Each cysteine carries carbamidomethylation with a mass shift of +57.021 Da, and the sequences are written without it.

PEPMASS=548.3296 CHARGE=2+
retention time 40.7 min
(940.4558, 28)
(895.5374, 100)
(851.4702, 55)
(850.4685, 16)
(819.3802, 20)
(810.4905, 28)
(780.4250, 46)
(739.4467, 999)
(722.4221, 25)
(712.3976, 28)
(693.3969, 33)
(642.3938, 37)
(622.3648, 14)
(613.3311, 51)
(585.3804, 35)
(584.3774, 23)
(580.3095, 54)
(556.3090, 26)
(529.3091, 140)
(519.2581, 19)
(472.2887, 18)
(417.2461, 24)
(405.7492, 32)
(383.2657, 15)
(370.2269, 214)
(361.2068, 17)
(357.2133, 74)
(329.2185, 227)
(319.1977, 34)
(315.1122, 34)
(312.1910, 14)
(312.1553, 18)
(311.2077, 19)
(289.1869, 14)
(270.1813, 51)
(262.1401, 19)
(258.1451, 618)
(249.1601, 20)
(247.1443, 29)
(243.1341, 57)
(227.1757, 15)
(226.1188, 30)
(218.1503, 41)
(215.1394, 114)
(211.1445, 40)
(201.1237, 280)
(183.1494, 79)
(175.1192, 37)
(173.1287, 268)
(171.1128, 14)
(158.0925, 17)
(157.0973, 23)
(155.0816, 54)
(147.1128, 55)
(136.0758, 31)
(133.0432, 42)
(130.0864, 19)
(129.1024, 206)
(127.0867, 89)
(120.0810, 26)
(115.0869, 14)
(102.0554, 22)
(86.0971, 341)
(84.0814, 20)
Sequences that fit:
- SLGVPIGPTVR: 99%
Mods: none | Protein: Allophycocyanin subunit beta-18 (apcF, P74551) | Location: 119-129 | Protein's organism: Synechocystis sp. | Observed mass: 1094.645 Da | Peptide ends: one end was not made by the enzyme | Residues the ladder does not order: S1-L2, P8-V10
Fragment annotation: y7 = 739.4467 | b3 = 258.1451 | imm. L/I = 86.0971 | b2 = 201.1237 | a2 = 173.1287 | a4 = 329.2185 | y7^2 = 370.2269 | int. GV-CO = 129.1024 | y5 = 529.3091 | y9 = 895.5374 | int. GP-CO = 127.0867 | int. PI-CO = 183.1494 | b4 = 357.2133 | int. GP = 155.0816 | int. LGV = 270.1813 | int. PI = 211.1445 | y6 = 642.3938 | y1 = 175.1192 | y7-NH3 = 722.4221 | int. GV = 157.0973 | y4 = 472.2887 | y1-NH3 = 158.0925 | int. LG = 171.1128

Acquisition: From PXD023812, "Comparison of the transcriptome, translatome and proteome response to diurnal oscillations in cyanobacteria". The sample was taken from Synechocystis sp. PCC 6803 substr. GT-I. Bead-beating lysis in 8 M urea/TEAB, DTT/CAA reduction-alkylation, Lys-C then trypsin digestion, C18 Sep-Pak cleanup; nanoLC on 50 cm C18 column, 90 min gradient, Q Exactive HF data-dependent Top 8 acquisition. The sample: strain: PCC 6803 substrain GT-I; material: cells; medium: BG-11; setting: turbidostat photobioreactor, artificial day-night light regime, 7% CO2. The digestion used trypsin. How were the spectra acquired? On Q Exactive HF, using HCD.